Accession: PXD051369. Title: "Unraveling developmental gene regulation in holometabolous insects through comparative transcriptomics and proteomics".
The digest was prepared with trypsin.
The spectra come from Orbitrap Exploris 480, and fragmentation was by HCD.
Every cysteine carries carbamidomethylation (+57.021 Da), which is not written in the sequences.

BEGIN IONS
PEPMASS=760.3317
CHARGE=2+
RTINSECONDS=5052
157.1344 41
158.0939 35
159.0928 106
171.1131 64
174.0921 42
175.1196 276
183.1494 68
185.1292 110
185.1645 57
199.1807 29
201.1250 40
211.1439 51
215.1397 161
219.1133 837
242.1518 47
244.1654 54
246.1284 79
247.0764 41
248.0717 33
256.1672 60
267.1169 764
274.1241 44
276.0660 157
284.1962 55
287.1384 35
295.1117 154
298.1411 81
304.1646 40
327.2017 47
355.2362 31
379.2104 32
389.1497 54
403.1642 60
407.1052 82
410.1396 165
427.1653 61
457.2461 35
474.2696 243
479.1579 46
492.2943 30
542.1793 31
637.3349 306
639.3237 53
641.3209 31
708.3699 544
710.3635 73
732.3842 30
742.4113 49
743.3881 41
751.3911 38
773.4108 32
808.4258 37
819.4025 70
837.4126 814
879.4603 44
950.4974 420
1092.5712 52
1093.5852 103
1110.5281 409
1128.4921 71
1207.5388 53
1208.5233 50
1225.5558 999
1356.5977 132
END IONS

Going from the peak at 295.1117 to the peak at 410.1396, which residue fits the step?
Taking the difference yields 115.0279, in agreement with aspartate (D), residue mass 115.0269.

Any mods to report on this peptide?
Nope.

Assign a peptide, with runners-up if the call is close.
{"YMDCLEAYGLER": 0.99}

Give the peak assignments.
158.0939 -> y1-NH3, 171.1131 -> int GL, 175.1196 -> y1, 246.1284 -> int CL-CO, 247.0764 -> int MD, 248.0717 -> int DC-CO, 267.1169 -> a2, 274.1241 -> int CL, 276.0660 -> int DC, 287.1384 -> y2-NH3, 295.1117 -> b2, 304.1646 -> y2, 389.1497 -> int DCL, 403.1642 -> int CLE, 407.1052 -> int MDC, 410.1396 -> b3, 457.2461 -> y4-NH3, 474.2696 -> y4, 637.3349 -> y5, 708.3699 -> y6, 819.4025 -> y7-H2O, 837.4126 -> y7, 950.4974 -> y8, 1110.5281 -> y9, 1207.5388 -> y10-H2O, 1208.5233 -> y10-NH3, 1225.5558 -> y10, 1356.5977 -> y11

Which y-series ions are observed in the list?
y1, y2, y4, y5, y6, y7, y8, y9, y10 and y11.

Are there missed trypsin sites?
There are none.

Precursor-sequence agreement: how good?
+0.4 ppm, based on a calculated m/z of 760.3314.

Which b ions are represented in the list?
b2 and b3.